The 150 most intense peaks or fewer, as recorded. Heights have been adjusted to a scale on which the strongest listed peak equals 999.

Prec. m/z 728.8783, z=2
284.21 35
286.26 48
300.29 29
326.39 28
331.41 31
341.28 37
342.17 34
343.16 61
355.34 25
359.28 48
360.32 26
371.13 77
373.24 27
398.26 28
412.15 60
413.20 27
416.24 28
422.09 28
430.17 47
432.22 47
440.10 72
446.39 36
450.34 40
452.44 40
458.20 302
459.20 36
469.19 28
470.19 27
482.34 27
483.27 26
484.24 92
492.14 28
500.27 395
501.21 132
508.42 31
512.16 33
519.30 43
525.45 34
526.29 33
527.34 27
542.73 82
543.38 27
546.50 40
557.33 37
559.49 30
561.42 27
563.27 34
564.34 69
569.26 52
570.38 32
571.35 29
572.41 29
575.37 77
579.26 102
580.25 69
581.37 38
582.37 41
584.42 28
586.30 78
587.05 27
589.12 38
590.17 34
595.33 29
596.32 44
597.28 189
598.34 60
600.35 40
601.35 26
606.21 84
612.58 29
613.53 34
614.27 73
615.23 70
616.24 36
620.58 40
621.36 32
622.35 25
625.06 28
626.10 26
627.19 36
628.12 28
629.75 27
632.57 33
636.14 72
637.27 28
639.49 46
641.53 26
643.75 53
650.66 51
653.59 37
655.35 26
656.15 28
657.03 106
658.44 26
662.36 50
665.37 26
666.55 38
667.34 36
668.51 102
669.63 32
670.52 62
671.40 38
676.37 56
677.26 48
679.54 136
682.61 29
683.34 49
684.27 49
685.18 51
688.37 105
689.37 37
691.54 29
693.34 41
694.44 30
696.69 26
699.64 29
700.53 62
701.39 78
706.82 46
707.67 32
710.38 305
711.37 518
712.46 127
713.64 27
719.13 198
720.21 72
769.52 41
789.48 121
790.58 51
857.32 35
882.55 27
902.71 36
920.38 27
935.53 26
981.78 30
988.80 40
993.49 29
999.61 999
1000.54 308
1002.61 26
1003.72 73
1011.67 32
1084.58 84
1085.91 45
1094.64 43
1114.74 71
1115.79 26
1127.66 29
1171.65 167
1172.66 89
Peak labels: 446.39 y(4), 575.37 y(5), 688.37 y(6), 789.48 y(7), 999.61 y(9), 500.27 y(9)^2, 1171.65 y(11), 679.54 y(13)^2, 286.26 b(3), 343.16 b(4), 458.20 b(5), 668.51 b(7), 882.55 b(9), 993.49 b(10)-18, 459.20 b(5) iso1, 669.63 b(7) iso1, 689.37 y(6) iso1, 790.58 y(7) iso1, 1000.54 y(9) iso1, 1172.66 y(11) iso1
Rank 1: VGEGDPLTLEDLAK
How sure: almost certain, 99%
Precursor mass error: -2.5 ppm
Matched intensity: 32%
Backbone bonds with an ion: 8 of 13
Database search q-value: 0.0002
Protein: Outer membrane protein, OMP85 family (MXAN_2323, Q1D9Y0)
Taxon: Myxococcus xanthus
Residues the ladder does not order: G2-E3, P6-L7, D11-K14

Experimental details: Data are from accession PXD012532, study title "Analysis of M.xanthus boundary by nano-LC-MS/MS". Sample: Myxococcus xanthus DK 1622. Colony cells at interaction zone scraped from CTT agar, sonicated in PBS, reduced/alkylated, filter desalted, trypsin in-solution digest, ZipTip C18; nano-LC C18 (Reprosil) 120 min gradient, LTQ Orbitrap Velos Pro, DDA top10 CID. Experimental condition: strain: DK1622; material: colony cells from interaction zone; medium: CTT agar (1.5%); pairing: wild type with wild type (non-boundary); genotype: wild type. Enzyme used for proteolysis: trypsin. The spectra come from LTQ Orbitrap Velos, and fragmentation was by CID. Fragment masses are of low resolution, good to about 0.5 m/z.